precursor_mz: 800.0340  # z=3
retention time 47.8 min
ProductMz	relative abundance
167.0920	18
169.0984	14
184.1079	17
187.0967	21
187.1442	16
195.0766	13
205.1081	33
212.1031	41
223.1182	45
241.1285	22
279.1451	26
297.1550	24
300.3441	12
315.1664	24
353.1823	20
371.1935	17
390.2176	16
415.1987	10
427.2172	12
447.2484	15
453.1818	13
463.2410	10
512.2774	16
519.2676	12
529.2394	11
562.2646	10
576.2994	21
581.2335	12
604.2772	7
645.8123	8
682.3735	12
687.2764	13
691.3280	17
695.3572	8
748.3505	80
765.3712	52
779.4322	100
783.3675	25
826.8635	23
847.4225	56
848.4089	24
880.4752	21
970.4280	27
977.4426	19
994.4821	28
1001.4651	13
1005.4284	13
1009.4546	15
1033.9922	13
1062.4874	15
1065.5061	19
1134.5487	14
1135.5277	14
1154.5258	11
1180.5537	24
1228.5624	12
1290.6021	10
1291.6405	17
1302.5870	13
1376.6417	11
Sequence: NPGIM[Oxidation]VGM[Oxidation]EEKDAFVGDEAQTK (90%)
Chemical formula: C100H160N26O38S2; Calculated monoisotopic mass: 2397.0828 Da; Precursor error: -1.1 ppm; Intensity explained: 35%; Bond coverage: 10 of 21; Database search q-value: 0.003; From protein: Actin-1 (ACT1, Q8I4X0); Position in protein: 41-62; Observed mass: 2397.080 Da
What each peak is:
- y7, 748.3505
- y8, 847.4225
- b2, 212.1031
- y9, 994.4821
- int. KDA, 315.1664
- y11, 1180.5537
- a3, 241.1285
- y5, 576.2994
- y10, 1065.5061
- y9-NH3, 977.4426
- y6, 691.3280
- y12-NH3, 1291.6405
- a2, 184.1079
- y4, 447.2484
- b2-NH3, 195.0766
- b5, 529.2394
- y8-H2O++, 415.1987
- y12-H2O++, 645.8123

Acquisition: The sample was obtained from Plasmodium falciparum 3D7. Formaldehyde cross-linked ring-stage parasites, nuclear chromatin sonicated, anti-HA immunoprecipitation of dCas9-3HA, on-bead trypsin/LysC digestion, C18 StageTip desalting; nanoLC-MS/MS data-dependent label-free on Q Exactive HF-X. Recorded for this sample: strain: 3D7. The sample was digested using trypsin. Fragmentation: HCD; instrument: Q Exactive HF-X.